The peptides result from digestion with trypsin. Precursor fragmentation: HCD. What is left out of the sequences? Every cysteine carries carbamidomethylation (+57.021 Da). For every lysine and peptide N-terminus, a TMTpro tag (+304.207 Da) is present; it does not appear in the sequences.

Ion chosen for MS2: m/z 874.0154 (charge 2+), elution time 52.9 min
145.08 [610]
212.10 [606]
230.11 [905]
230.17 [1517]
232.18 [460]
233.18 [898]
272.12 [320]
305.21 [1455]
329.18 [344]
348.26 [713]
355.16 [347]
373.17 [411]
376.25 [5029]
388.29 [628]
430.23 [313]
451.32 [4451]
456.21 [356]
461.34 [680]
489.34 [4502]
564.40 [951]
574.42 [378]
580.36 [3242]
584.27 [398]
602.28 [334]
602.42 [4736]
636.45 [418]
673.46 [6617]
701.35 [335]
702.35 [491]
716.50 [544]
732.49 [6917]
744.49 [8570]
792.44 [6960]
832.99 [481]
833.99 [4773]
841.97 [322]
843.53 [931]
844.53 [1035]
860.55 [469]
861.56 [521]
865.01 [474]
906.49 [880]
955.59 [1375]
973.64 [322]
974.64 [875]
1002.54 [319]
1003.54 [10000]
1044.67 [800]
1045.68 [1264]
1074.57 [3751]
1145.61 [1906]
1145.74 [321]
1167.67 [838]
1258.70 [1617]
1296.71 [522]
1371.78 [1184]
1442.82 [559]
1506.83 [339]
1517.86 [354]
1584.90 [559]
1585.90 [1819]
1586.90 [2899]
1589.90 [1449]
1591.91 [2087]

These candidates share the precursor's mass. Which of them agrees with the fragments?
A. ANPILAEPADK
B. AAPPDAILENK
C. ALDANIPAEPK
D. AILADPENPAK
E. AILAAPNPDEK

Option E. Matched b and y ions by option: 4 for A, 4 for B, 6 for C, 10 for D and 17 for E.

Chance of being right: 0.99
Peak annotations:
| m/z | ion |
|---|---|
| 451.32 | y1 |
| 580.36 | y2 |
| 792.44 | y4 |
| 906.49 | y5 |
| 1003.54 | y6 |
| 1074.57 | y7 |
| 1145.61 | y8 |
| 1258.70 | y9 |
| 1371.78 | y10 |
| 376.25 | b1 |
| 489.34 | b2 |
| 602.42 | b3 |
| 673.46 | b4 |
| 744.49 | b5 |
| 955.59 | b7 |
| 1167.67 | b9 |
| 1296.71 | b10 |
| 348.26 | a1 |
| 461.34 | a2 |
| 574.42 | a3 |
| 716.50 | a5 |
| 865.01 | precursor-H2O²⁺ |
| 212.10 | int(PN) |
| 305.21 | intact tag |